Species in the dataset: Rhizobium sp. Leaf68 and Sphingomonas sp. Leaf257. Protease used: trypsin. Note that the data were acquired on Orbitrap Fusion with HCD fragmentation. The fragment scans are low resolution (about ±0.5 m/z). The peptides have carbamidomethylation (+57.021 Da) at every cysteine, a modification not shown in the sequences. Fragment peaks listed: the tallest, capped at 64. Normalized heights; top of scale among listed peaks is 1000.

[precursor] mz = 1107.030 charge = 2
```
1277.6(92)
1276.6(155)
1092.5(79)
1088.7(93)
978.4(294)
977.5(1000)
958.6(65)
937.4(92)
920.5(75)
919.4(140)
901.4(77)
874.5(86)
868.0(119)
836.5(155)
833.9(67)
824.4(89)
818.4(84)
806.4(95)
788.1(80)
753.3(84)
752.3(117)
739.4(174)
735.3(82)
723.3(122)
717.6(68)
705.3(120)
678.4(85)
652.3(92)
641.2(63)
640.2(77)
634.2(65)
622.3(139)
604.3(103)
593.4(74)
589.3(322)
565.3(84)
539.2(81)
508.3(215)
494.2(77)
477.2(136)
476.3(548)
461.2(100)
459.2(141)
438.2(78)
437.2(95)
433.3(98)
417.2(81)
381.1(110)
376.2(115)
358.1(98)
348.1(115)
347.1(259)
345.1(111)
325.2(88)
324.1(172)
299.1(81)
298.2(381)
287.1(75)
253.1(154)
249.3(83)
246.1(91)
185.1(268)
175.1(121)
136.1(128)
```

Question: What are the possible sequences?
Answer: LAIYCGSATPSDPQYIETAR
P(correct): 99%

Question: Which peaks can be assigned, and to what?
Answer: 175.1 [y1]; 246.1 [y2]; 347.1 [y3]; 476.3 [y4]; 589.3 [y5]; 752.3 [y6]; 977.5 [y8]; 1092.5 [y9]; 1276.6 [y11]; 958.6 [y17++]; 185.1 [b2]; 298.2 [b3]; 461.2 [b4]; 678.4 [b6]; 836.5 [b8]; 937.4 [b9]; 459.2 [y4-NH3]; 818.4 [b8-H2O]; 919.4 [b9-H2O]; 433.3 [a4]; 593.4 [a5]; 136.1 [imm Y]; 477.2 [y4 isotope]; 920.5 [b9-H2O isotope]; 978.4 [y8 isotope]; 1277.6 [y11 isotope]

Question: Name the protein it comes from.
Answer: Cytokinin riboside 5'-monophosphate phosphoribohydrolase (NS319_15635, A0A147HT63, Sphingomonas sanguinis), residues 4 to 23; number of other genes with the same peptide: 4.

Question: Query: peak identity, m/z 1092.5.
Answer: It is y9 at m/z 1092.5: the last 9 residues (DPQYIETAR), charge 1+.

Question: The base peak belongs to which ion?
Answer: m/z 977.5: y8, the last 8 residues (PQYIETAR), charge 1+.

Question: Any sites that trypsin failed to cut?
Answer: None present.